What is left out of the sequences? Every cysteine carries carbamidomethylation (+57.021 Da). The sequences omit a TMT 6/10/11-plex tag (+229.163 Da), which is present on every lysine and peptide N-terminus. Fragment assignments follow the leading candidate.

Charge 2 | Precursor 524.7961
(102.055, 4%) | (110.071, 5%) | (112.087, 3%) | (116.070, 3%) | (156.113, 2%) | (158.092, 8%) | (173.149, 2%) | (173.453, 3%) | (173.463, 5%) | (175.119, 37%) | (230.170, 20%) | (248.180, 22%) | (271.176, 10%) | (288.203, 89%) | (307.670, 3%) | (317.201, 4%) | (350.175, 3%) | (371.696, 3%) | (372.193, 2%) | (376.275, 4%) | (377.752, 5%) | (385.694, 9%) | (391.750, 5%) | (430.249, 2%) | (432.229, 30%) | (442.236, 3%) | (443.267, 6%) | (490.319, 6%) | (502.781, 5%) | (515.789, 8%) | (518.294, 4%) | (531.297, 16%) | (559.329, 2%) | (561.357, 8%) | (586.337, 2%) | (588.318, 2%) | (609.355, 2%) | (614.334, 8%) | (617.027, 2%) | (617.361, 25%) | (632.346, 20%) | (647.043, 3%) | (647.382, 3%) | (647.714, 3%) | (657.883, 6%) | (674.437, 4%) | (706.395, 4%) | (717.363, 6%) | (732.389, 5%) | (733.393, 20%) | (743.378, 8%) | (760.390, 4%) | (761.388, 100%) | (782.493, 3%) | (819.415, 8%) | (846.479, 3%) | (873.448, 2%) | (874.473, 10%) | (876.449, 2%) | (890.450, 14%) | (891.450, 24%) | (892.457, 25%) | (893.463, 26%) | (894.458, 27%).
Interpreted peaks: 761.39 (b5), 288.20 (y2), 175.12 (y1), 432.23 (b2), 617.36 (y5), 230.17 (intact tag), 733.39 (a5), 632.35 (b4), 531.30 (b3), 874.47 (b6), 271.18 (y2-NH3), 515.79 (precursor-H2O++), 158.09 (y1-NH3), 614.33 (b4-H2O), 743.38 (b5-H2O), 732.39 (y6), 317.20 (b1), 102.06 (immonium E), 518.29 (y4), 846.48 (a6), 112.09 (immonium R-NH3)
Match: SDVTEIR (prob. 0.99)
Formula: C41[13C]4H78N11[15N]O16 | Monoisotopic mass: 1047.5763 Da | Explained intensity: 61% | Bond coverage: 6 of 6 | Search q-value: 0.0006 | Source protein: Dynein axonemal heavy chain 10 (DNAH10, Q8IVF4) | Protein positions: 3148-3154 | Species: Homo sapiens | Observed mass: 1047.578 Da

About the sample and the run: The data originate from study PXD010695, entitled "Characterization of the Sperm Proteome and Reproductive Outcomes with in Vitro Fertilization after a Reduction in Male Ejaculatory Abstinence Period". Biological source: Homo sapiens. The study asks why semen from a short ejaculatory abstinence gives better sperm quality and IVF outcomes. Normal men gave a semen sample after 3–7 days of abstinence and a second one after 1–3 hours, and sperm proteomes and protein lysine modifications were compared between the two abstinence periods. The peptides come from proteins digested with trypsin. MS/MS on Orbitrap Fusion, fragmentation by HCD.